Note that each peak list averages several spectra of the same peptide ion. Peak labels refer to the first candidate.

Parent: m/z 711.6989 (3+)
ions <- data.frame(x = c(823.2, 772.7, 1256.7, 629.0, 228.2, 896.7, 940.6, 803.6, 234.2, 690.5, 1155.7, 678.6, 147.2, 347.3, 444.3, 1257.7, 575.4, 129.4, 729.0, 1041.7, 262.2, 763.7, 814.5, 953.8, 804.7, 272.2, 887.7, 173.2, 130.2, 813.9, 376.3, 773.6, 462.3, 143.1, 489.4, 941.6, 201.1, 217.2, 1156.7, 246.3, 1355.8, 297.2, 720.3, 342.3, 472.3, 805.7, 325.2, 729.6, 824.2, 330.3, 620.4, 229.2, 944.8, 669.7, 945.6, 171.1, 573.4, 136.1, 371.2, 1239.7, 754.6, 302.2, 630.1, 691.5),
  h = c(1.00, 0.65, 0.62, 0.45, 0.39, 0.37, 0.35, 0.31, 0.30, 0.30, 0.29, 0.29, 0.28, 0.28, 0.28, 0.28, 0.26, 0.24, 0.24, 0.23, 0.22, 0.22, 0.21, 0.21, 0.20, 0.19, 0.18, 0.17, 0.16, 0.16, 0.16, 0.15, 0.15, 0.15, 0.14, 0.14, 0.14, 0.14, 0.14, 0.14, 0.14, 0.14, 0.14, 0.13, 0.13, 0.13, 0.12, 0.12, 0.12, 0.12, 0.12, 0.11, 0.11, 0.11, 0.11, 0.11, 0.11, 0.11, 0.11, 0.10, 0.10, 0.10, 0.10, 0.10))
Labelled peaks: 823.2 [y15++]; 772.7 [y14++]; 1256.7 [y11+]; 629.0 [y11++]; 228.2 [b3+]; 896.7 [y16++]; 940.6 [y8+]; 803.6 [y7+]; 690.5 [y6+]; 1155.7 [y10+]; 678.6 [y12++]; 147.2 [y1+]; 347.3 [y3+]; 444.3 [y4-H2O+]; 1257.7 [y11+ isotope]; 575.4 [y5+]; 729.0 [y13++]; 1041.7 [y9+]; 953.8 [y17++]; 804.7 [y7+ isotope]; 887.7 [y16-H2O++]; 462.3 [y4+]; 489.4 [b5+]; 941.6 [y8+ isotope]; 1156.7 [y10+ isotope]; 246.3 [y2+]; 1355.8 [y12+]; 342.3 [b4+]; 472.3 [b5-NH3+]; 325.2 [b4-NH3+]; 330.3 [y3-NH3+]; 944.8 [b18++ or y17-H2O++]; 573.4 [b6-NH3+]; 1239.7 [y11-NH3+]; 691.5 [y6+ isotope]
Peptide call: GGINFTSTVTNTHLDLDTVK (high)
Bonds covered: 17 of 19

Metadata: Origin (species): Zea mays. The method of fragmentation was HCD. MS2 resolution: low (0.5 m/z tolerance).